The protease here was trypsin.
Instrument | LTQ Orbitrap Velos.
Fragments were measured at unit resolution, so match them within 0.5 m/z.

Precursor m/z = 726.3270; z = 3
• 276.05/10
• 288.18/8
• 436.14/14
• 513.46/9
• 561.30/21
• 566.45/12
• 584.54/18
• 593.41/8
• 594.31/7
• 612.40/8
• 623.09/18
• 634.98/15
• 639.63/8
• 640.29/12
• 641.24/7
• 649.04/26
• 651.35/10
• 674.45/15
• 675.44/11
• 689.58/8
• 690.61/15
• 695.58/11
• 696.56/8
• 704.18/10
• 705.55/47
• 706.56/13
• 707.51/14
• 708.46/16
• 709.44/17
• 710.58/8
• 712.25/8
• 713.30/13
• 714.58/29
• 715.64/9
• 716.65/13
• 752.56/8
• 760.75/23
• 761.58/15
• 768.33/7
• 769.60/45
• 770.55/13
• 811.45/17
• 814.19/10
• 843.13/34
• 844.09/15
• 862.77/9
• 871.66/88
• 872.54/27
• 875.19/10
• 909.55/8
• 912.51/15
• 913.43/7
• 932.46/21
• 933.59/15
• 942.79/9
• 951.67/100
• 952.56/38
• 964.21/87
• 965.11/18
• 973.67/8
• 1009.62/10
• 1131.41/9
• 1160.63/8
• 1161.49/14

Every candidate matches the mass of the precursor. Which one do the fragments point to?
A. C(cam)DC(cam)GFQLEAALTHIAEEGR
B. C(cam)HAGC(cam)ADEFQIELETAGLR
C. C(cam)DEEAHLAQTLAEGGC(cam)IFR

A, peptide C(cam)DC(cam)GFQLEAALTHIAEEGR.

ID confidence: 0.99
Marked peaks: 276.05 -> b2 | 436.14 -> b3 | 513.46 -> y9^2+ or y14^3+ | 561.30 -> y5 | 584.54 -> y11^2+ | 634.98 -> y17^3+ | 640.29 -> b5 | 649.04 -> y12^2+ | 674.45 -> y6 | 705.55 -> y13^2+ | 752.56 -> b13^2+ | 768.33 -> b6 | 769.60 -> y14^2+ | 811.45 -> y7 | 843.13 -> y15^2+ | 871.66 -> y16^2+ | 912.51 -> y8 | 913.43 -> y8 13C | 951.67 -> y17^2+ | 973.67 -> b17^2+